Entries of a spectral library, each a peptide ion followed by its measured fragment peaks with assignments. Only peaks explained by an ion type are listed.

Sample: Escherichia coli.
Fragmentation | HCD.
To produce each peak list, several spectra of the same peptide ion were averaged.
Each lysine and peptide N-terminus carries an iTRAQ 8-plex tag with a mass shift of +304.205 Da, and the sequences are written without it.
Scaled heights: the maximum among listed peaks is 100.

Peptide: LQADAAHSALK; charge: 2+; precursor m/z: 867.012
110.072 [38] = imm(H)
305.209 [55] = cleaved tag
390.300 [13] = a1
418.295 [100] = b1
451.316 [72] = y1
546.354 [45] = b2
564.401 [26] = y2
635.437 [22] = y3
722.469 [37] = y4
732.418 [61] = b4
803.458 [36] = b5
859.529 [28] = y5
874.493 [54] = b6
1001.601 [19] = y7
1011.550 [21] = b7
1187.664 [13] = y9
1282.700 [16] = b10
1315.719 [23] = y10
Probability: 99%

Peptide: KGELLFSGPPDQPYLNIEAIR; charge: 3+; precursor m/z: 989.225
101.072 [20] = imm(Q)
136.077 [29] = imm(Y)
175.121 [85] = y1
242.115 [20] = int(SGP)
305.212 [54] = cleaved tag
310.142 [23] = int(PPD)
369.260 [19] = b1++
438.201 [24] = int(PPDQ)
462.292 [80] = b3++
518.835 [88] = b4++
575.380 [97] = b5++
648.909 [41] = b6++
683.421 [12] = b7-H2O++
711.932 [33] = b8-H2O++
715.407 [25] = y6
720.939 [39] = b8++
737.512 [30] = b1
763.407 [62] = y13++
763.907 [65] = y13++ iso1
923.587 [16] = b3
1088.619 [100] = y9
1149.736 [25] = b5
1199.643 [23] = y10-NH3
1216.674 [43] = y10
1217.661 [28] = y10 iso1
1428.784 [41] = y12
1429.777 [50] = y12 iso1
1440.851 [23] = b8
1525.782 [30] = y13
1582.797 [23] = y14
Probability: 99%

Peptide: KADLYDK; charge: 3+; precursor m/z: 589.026
136.077 [32] = imm(Y)
305.212 [43] = cleaved tag
369.260 [33] = b1++
404.778 [13] = b2++
451.319 [54] = y1
462.293 [100] = b3++
518.836 [12] = b4++
519.334 [13] = b4++ iso1
566.348 [17] = y2
657.881 [19] = b6++
729.414 [11] = y3
842.497 [14] = y4
923.584 [8] = b3
1028.564 [9] = y6
Probability: 99%